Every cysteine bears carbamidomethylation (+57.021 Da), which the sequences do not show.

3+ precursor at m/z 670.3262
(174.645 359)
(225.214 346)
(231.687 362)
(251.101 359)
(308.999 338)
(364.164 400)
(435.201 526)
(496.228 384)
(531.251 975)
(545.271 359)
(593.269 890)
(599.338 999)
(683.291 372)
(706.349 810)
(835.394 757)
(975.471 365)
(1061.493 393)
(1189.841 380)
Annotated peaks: 364.164: y3 | 435.201: y4 | 593.269: y6 | 706.349: y7 | 835.394: y8 | 1061.493: b10 | 531.251: b10^2
Best hit: APVHHFSGNNIELGTACGK - fairly high, 90%
Modified residues: only the fixed ones
Formula: C86H133N27O27S
Intensity explained: 51%
Bonds covered: 6 of 18
Protein match: Ribosomal protein eL8/eL30/eS12/Gadd45 domain-containing protein (ASPBRDRAFT_186548, A0A1L9U6N6)
Residues: 67-85
Protein's organism: Aspergillus brasiliensis

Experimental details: Organism: Aspergillus brasiliensis CBS 101740. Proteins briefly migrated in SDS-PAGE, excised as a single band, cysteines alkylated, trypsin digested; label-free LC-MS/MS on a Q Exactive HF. Recorded for this sample: strain: CBS 101740; material: conidia; treatment: pulsed light; dose: 1.24 J/cm2. The protease here was trypsin. Mass spectrometer: Q Exactive HF.